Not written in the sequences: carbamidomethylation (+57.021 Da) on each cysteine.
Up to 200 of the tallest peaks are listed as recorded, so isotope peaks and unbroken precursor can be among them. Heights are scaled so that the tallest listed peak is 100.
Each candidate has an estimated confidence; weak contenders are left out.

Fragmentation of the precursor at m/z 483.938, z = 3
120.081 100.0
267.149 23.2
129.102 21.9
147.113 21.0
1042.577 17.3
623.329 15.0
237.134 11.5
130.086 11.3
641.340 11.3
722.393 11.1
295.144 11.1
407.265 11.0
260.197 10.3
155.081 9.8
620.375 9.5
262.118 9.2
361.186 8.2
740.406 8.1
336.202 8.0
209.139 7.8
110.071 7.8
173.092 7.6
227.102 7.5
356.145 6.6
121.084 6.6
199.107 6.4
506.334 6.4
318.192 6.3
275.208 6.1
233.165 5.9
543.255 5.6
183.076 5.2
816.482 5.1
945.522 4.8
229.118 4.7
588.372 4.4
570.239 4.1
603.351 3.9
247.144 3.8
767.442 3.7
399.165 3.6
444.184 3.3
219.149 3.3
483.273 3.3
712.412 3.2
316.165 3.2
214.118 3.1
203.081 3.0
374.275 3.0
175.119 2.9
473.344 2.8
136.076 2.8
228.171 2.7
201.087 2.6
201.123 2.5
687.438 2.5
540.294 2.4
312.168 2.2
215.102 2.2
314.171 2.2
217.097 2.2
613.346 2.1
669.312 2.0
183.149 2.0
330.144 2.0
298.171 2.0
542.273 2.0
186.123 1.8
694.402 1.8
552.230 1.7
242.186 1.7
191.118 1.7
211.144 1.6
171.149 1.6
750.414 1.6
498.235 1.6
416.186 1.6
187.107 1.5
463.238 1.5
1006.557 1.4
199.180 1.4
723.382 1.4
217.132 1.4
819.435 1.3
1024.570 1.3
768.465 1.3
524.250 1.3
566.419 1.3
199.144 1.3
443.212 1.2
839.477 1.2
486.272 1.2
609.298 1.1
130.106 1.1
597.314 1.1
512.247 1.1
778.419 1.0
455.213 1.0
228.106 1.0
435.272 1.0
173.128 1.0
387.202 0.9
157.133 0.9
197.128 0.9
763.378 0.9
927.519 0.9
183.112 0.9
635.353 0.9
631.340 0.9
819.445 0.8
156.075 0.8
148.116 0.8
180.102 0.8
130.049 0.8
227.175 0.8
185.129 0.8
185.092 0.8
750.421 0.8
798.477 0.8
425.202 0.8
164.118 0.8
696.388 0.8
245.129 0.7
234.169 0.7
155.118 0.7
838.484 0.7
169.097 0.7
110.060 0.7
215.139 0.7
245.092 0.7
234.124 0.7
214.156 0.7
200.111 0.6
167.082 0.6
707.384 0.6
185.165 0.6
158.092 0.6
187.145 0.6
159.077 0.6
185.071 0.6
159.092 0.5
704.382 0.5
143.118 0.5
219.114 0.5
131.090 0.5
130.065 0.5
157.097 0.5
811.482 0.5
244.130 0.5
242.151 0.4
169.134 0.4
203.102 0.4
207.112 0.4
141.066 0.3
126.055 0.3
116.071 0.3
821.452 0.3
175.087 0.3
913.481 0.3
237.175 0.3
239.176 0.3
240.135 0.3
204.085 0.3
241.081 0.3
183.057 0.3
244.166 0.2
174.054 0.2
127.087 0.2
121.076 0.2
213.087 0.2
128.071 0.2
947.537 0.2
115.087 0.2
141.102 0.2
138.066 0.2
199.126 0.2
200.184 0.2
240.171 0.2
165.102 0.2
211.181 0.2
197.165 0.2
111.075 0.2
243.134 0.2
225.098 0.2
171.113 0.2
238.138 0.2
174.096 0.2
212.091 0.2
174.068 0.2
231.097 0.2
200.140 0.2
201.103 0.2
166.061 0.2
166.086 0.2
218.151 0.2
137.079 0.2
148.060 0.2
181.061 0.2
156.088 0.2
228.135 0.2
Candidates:
- FFLPEEVDVVKK	0.99
Modified residues: none; Formula: C70H108N14O19; Backbone bonds with an ion: 10 of 11; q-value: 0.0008; Order not shown by the fragments: none
Marked peaks: 147.11 y_1; 275.21 y_2; 374.28 y_3; 473.34 y_4; 237.18 y_4++; 588.37 y_5; 687.44 y_6; 816.48 y_7; 945.52 y_8; 1042.58 y_9; 295.14 b_2; 129.10 y_1-H2O; 130.09 y_1-NH3; 798.48 y_7-H2O; 927.52 y_8-H2O; 1024.57 y_9-H2O; 267.15 a_2; 314.17 int VDV; 356.15 int PEE; 443.21 int EVDV; 455.21 int PEEV; 570.24 int PEEVD; 669.31 int PEEVDV; 120.08 immonium F; 121.08 immonium F 13C; 131.09 y_1-NH3 13C; 148.12 y_1 13C

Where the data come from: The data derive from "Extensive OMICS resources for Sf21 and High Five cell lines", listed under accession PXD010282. The study covers Spodoptera frugiperda and Trichoplusia ni. Sample conditions: strain: Sf21; material: cells; extract: tryptic peptides, high pH reversed-phase prefractionated; method: MaxQuant Andromeda peak list, HCD FTMS. Proteolytic enzyme: trypsin. The peak lists were processed by MaxQuant, which moves fragments of known charge to their 1+ m/z.